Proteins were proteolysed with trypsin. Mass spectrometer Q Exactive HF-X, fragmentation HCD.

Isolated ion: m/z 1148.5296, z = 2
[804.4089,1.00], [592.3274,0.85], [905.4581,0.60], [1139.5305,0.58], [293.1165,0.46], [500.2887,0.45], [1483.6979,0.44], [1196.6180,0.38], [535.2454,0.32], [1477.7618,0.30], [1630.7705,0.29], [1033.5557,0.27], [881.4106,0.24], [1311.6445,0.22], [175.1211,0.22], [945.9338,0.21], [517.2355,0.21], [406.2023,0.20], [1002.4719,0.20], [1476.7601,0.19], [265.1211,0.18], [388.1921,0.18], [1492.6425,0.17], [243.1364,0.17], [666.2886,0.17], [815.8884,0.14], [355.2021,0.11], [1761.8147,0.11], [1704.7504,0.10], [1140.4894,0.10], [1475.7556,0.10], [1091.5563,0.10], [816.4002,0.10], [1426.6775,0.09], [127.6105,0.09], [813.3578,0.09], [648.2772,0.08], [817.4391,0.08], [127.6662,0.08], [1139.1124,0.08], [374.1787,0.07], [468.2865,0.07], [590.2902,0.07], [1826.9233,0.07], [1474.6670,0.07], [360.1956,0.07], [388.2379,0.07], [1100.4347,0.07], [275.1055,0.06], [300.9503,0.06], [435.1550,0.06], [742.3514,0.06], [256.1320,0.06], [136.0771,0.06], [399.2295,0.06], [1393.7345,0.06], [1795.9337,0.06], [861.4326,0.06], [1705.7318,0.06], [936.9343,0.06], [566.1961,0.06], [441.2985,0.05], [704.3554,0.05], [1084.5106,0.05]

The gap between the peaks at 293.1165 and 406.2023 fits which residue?
Here the gap is 113.0858, a match for leucine or isoleucine (L/I) with its residue mass of 113.0841.

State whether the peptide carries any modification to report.
No reportable modification.

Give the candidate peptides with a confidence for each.
EYIEMFGDDYKTPDGFNVR
How sure: 99%

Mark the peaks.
{"175.1211": "y1", "388.2379": "y3", "592.3274": "y5", "804.4089": "y7", "905.4581": "y8", "1033.5557": "y9", "1196.6180": "y10", "1311.6445": "y11", "1426.6775": "y12", "1483.6979": "y13", "742.3514": "y13++", "1630.7705": "y14", "815.8884": "y14++", "1761.8147": "y15", "881.4106": "y15++", "945.9338": "y16++", "1002.4719": "y17++", "293.1165": "b2", "406.2023": "b3", "535.2454": "b4", "666.2886": "b5", "813.3578": "b6", "1100.4347": "b9", "1492.6425": "b12", "936.9343": "y16-H2O++", "275.1055": "b2-H2O", "388.1921": "b3-H2O", "517.2355": "b4-H2O", "648.2772": "b5-H2O", "265.1211": "a2", "1139.5305": "precursor-H2O++", "243.1364": "int(IE)", "374.1787": "int(IEM)", "435.1550": "int(FGDD)", "136.0771": "imm Y"}